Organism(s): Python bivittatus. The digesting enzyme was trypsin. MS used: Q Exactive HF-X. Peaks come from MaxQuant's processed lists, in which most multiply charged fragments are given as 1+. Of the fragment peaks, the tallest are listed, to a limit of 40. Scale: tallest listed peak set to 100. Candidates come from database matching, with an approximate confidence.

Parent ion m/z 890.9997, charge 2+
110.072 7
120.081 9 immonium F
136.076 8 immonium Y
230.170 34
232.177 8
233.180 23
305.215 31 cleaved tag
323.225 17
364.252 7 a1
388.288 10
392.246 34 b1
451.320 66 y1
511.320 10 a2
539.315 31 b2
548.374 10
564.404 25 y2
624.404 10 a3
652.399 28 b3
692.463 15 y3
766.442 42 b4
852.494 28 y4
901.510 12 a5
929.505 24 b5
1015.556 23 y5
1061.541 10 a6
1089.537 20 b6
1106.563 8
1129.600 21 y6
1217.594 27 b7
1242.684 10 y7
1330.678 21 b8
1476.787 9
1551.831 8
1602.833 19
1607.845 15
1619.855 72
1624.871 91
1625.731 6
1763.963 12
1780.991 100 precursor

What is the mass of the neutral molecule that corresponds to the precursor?
Result 1779.985 Da; calc: (m/z − 1.00728) × 2.

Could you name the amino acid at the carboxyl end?
Lysine (K)

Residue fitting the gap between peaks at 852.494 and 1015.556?
The step is 163.062; tyrosine (Y) has residue mass 163.063 and matches it.

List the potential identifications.
(tmtpro)-SFLNYC(cam)QLK(tmtpro) 99%

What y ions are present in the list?
y1, y2, y3, y4, y5, y6 and y7.